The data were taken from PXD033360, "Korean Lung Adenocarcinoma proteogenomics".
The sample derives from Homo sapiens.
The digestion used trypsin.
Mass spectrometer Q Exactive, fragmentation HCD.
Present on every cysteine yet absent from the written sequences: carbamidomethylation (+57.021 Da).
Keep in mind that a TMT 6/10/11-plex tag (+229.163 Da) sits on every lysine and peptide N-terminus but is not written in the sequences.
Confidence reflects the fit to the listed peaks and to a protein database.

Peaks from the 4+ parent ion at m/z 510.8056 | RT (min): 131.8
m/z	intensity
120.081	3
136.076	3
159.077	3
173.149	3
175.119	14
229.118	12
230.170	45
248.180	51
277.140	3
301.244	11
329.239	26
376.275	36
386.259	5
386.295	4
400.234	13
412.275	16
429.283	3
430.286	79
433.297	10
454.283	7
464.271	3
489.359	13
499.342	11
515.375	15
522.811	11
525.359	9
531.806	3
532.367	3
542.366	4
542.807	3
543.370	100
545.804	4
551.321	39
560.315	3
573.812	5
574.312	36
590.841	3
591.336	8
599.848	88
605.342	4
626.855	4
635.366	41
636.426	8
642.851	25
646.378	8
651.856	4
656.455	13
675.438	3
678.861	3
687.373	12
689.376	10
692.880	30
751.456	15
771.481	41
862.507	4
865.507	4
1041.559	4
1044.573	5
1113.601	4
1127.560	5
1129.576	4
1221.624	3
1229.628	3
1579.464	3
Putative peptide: VTIIDAPGHRDFIK 99%
Chemical formula: C88[13C]8H156N22[15N]2O24
Calculated monoisotopic mass: 2039.1933 Da
Precursor mass error: -0.0 ppm
Cleavages seen: 13 of 13
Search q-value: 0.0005
Assignments: immonium F = 120.08 | int. ID = 229.12 | whole tag = 230.17 | a1 = 301.24 | b1 = 329.24 | y1 = 376.28 | y8 3+ = 400.23 | b2-H2O = 412.28 | b2 = 430.29 | y5 2+ = 454.28 | y2 = 489.36 | a3 = 515.38 | y6 2+ = 522.81 | b3-H2O = 525.36 | y7-NH3 2+ = 542.81 | b3 = 543.37 | y7 2+ = 551.32 | y8-H2O 2+ = 590.84 | y8-NH3 2+ = 591.34 | y8 2+ = 599.85 | y9-NH3 2+ = 626.86 | y9 2+ = 635.37 | y3 = 636.43 | b4 = 656.46 | y10 2+ = 692.88 | y4 = 751.46 | b5 = 771.48